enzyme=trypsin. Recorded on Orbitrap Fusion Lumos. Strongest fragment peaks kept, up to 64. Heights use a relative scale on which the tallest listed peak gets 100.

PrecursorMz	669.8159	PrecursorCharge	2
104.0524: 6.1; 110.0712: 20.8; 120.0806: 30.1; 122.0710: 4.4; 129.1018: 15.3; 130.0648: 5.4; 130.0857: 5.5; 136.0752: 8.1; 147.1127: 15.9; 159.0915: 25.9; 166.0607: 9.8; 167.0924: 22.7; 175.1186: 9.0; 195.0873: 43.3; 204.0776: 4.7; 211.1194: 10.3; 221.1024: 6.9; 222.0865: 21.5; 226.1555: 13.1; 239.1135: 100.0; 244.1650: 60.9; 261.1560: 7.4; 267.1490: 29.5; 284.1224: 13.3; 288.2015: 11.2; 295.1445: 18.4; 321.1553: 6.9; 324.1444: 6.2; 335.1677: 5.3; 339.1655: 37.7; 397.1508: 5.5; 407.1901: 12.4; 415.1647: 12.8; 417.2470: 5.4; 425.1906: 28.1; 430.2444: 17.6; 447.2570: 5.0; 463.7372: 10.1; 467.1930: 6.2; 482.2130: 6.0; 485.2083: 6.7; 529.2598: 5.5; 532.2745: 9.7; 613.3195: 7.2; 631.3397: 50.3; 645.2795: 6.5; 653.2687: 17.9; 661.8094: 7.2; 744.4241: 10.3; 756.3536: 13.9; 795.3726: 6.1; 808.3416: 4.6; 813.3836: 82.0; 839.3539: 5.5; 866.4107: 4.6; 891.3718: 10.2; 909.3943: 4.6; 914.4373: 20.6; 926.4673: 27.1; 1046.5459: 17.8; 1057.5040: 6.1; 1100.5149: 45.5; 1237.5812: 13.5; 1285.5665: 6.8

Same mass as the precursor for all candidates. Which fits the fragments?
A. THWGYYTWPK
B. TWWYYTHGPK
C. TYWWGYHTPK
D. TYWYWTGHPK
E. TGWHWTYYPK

Answer: A (THWGYYTWPK). The matched b and y ions number 12 for A, 3 for B, 3 for C, 3 for D and 4 for E.

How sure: 99%
Interpreted peaks: {"110.0712": "Imm-H", "129.1018": "y1-H2O+", "130.0857": "y1-NH3+", "136.0752": "Imm-Y", "147.1127": "y1+", "159.0915": "Imm-W", "211.1194": "a2+", "221.1024": "b2-H2O+", "226.1555": "y2-H2O+", "239.1135": "b2+", "244.1650": "y2+", "324.1444": "int HW", "339.1655": "y5-NH3++", "425.1906": "b3+", "430.2444": "y3+", "482.2130": "b4+", "645.2795": "b5+", "808.3416": "b6+", "891.3718": "b7-H2O+", "909.3943": "b7+", "914.4373": "y7+", "1100.5149": "y8+", "1237.5812": "y9+"}